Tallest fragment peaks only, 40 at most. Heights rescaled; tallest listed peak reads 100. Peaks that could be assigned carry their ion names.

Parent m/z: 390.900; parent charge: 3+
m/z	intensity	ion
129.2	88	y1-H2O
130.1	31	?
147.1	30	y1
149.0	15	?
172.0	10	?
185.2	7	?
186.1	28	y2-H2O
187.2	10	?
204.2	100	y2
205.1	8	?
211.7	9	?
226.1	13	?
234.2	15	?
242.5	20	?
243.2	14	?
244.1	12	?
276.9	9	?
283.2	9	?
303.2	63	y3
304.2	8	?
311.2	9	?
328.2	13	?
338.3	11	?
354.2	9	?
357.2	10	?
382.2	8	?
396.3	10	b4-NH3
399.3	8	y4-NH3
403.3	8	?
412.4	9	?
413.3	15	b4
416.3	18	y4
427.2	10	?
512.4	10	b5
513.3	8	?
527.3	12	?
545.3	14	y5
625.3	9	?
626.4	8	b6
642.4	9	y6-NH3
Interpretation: IKGNVNELVGK (firm, 99%)
Elemental formula: C51H91N15O16
Calculated mass: 1169.6768 Da
Backbone bonds with an ion: 7 of 10
Observed mass: 1169.678 Da
Order taken from the database: I1-N4

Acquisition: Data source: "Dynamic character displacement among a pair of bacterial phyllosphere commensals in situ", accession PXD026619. Species listed for the study: Rhizobium sp. Leaf68 and Sphingomonas sp. Leaf257. Digested with trypsin. Instrument: Orbitrap Fusion, HCD. Fragments were measured at unit resolution, so match them within 0.5 m/z.